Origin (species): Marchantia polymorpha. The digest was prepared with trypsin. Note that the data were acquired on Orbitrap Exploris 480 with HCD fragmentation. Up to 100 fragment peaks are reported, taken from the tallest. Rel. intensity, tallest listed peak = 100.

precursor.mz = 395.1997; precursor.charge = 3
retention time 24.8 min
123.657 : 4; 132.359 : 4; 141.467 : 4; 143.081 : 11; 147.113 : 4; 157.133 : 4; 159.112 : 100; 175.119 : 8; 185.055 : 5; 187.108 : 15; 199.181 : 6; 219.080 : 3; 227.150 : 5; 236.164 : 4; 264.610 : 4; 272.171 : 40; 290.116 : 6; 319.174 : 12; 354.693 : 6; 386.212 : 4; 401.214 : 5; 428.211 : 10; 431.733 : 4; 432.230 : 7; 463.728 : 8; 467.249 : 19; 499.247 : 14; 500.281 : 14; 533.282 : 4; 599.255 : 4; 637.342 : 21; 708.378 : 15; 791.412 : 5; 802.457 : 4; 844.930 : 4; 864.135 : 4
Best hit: SVAAM(ox)AHVEPR (prob. 99%)
PTMs: oxidation on M5
Chemical formula: C49H82N16O16S
Monoisotopic mass: 1182.5815 Da
Precursor mass error: -3.6 ppm
Share of listed intensity explained: 81%
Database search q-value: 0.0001
Observed mass: 1182.577 Da
Order not shown by the fragments: S1-V2
Fragment assignments:
int AA 143.08
a2 159.11
y1 175.12
b2 187.11
int AM(ox) 219.08
y2 272.17
int AAM(ox) 290.12
y5++ 319.17
y6++ 354.69
y3 401.21
y7++ 428.21
y8-CH4SO++ 431.73
y8++ 463.73
y9-CH4SO++ 467.25
y9++ 499.25
y4 500.28
y5 637.34
y6 708.38
y7-CH4SO 791.41